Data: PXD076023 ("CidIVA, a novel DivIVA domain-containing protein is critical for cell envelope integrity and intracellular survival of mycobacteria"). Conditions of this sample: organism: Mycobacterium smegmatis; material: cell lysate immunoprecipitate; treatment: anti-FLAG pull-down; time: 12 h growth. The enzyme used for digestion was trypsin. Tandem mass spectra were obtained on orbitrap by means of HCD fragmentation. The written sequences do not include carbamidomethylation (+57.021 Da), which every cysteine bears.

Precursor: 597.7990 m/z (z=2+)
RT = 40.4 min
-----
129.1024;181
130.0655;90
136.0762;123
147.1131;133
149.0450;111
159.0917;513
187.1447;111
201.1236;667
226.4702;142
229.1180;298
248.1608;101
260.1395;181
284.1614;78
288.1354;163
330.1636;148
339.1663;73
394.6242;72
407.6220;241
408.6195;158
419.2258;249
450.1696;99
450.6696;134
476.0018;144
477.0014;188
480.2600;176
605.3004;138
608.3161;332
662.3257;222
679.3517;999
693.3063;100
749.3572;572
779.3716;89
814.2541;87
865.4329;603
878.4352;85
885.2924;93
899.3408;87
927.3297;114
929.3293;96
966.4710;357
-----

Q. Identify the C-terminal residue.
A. It is arginine (R).

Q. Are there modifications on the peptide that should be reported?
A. Nope.

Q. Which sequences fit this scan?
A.
#1 DLTWAQFSAR (firm)

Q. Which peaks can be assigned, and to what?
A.
| m/z | ion |
|---|---|
| 480.26 | y4 |
| 608.32 | y5 |
| 679.35 | y6 |
| 865.43 | y7 |
| 966.47 | y8 |
| 229.12 | b2 |
| 330.16 | b3 |
| 662.33 | y6-NH3 |
| 201.12 | a2 |
| 260.14 | int TW-CO |
| 288.14 | int TW |
| 159.09 | Imm-W |

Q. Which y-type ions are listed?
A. y4, y5, y6, y7 and y8.

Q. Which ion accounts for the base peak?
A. The signal at m/z 679.3517 is annotated y6: the last 6 residues (AQFSAR), charge 1+.

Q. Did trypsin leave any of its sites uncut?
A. The peptide contains none.